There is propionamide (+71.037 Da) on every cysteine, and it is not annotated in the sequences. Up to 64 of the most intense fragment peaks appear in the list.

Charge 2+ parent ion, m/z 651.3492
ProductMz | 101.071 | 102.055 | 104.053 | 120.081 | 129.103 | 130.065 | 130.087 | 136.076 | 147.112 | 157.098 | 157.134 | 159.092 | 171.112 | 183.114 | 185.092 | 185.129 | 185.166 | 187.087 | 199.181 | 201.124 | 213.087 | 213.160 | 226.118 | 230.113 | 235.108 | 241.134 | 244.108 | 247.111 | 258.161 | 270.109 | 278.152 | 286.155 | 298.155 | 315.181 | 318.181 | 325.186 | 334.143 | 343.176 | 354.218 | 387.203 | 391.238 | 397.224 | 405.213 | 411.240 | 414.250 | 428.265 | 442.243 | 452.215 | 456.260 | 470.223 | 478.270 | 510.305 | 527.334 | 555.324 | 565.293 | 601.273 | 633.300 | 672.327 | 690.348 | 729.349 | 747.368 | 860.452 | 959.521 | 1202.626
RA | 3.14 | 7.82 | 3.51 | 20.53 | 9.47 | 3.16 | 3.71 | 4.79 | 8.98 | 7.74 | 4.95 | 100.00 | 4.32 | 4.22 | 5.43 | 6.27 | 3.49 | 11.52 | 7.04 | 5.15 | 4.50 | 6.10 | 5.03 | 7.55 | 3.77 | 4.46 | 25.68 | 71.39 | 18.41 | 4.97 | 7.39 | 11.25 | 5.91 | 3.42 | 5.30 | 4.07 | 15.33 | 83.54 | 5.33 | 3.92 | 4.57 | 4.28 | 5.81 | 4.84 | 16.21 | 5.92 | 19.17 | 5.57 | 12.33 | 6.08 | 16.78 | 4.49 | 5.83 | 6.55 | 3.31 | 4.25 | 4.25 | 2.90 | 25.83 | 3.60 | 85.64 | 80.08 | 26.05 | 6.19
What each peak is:
immonium M	104.053
a2	129.103
y1-NH3	130.087
y1	147.112
b2	157.098
immonium W	159.092
LG internal	171.112
SL-H2O internal	183.114
PD-CO internal	185.092
VL-CO internal	185.166
SL internal	201.124
PD internal	213.087
VL internal	213.160
GW internal	244.108
WV-CO internal	258.161
GPD internal	270.109
y2	278.152
WV internal	286.155
a3	315.181
b3	343.176
y3	391.238
a4	414.250
b4	442.243
GWVL internal	456.260
y4	478.270
a5	527.334
b5	555.324
y6-H2O	672.327
y6	690.348
y7-H2O	729.349
y7	747.368
y8	860.452
y9	959.521
y11	1202.626
Possible identities:
1. VGWVLGPDSLMK: 99%
Modified residues: none
Calculated mass: 1300.6849 Da
Share of listed intensity explained: 72%
Backbone bonds with an ion: 10 of 11

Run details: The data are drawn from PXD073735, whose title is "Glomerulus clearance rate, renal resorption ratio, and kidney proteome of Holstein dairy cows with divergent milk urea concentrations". Sample from Bos taurus. Recorded for this sample: strain: German Holstein; material: kidney cortex and medulla; medium: total mixed ration, 15% crude protein. Digestion: trypsin. Source instrument: Q Exactive HF.